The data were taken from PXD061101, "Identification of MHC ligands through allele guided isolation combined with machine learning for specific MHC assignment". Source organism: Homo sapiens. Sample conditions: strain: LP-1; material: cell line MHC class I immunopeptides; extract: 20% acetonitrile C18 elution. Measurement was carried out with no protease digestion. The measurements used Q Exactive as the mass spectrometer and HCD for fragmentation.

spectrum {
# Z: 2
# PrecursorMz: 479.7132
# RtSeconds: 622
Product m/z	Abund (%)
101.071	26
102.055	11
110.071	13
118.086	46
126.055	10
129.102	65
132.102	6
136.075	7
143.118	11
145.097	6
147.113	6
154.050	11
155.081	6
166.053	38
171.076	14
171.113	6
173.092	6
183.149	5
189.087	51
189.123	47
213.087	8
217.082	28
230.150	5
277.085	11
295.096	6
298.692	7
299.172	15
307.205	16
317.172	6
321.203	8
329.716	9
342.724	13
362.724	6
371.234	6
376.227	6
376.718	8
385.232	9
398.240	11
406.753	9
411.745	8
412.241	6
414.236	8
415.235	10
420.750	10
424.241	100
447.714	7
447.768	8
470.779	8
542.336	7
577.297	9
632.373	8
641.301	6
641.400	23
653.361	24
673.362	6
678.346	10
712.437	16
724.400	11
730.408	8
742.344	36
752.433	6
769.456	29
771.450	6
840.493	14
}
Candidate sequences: {"SETKAFEM(ox)": "near certain, 99%"}
Modifications: oxidation on M8; Chemical formula: C40H63N9O16S; Monoisotopic mass: 957.4113 Da; Mass error: +0.5 ppm; Matched intensity: 22%; Source protein: Phospholipid-transporting ATPase VD (ATP10D, Q9P241); Species: Homo sapiens; Observed mass: 957.412 Da; Order not shown by the fragments: S1-E2, K4-F6
Assigned peaks:
m/z 166.053: y1
m/z 295.096: y2
m/z 641.301: y5
m/z 742.344: y6
m/z 217.082: b2
m/z 277.085: y2-H2O
m/z 577.297: y5-CH4SO
m/z 678.346: y6-CH4SO
m/z 189.087: a2
m/z 447.714: parent-CH4SO 2+
m/z 102.055: E immonium